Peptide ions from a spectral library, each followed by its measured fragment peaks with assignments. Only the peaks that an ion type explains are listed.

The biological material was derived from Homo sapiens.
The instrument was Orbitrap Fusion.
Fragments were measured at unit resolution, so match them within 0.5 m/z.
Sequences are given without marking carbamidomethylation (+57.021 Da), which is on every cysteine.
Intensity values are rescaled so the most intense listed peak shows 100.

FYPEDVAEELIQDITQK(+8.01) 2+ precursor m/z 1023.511
265.2; 8 <y2-H2O>
266.1; 13 <y2-NH3>
283.2; 79 <y2 or a2>
311.1; 18 <b2>
384.2; 56 <y3>
484.3; 18 <y8²⁺>
497.3; 31 <y4>
612.4; 35 <y5>
613.3; 11 <y5 iso1>
722.4; 10 <y6-H2O>
723.4; 28 <y6-NH3 or a6>
740.4; 55 <y6>
741.4; 14 <y6 iso1>
853.5; 51 <y7>
854.5; 18 <y7 iso1>
859.6; 14 <y15-H2O²⁺>
868.6; 48 <y15²⁺>
966.5; 45 <y8>
967.5; 18 <y8 iso1>
1095.6; 47 <y9>
1096.6; 26 <y9 iso1>
1206.6; 12 <y10-H2O>
1224.6; 63 <y10>
1225.6; 32 <y10 iso1>
1295.6; 100 <y11>
1296.6; 59 <y11 iso1>
1394.7; 22 <y12>
1395.7; 13 <y12 iso1>
1509.7; 31 <y13>
1510.7; 23 <y13 iso1>
1638.7; 10 <y14>
1639.7; 10 <y14 iso1>
Est. probability: 0.99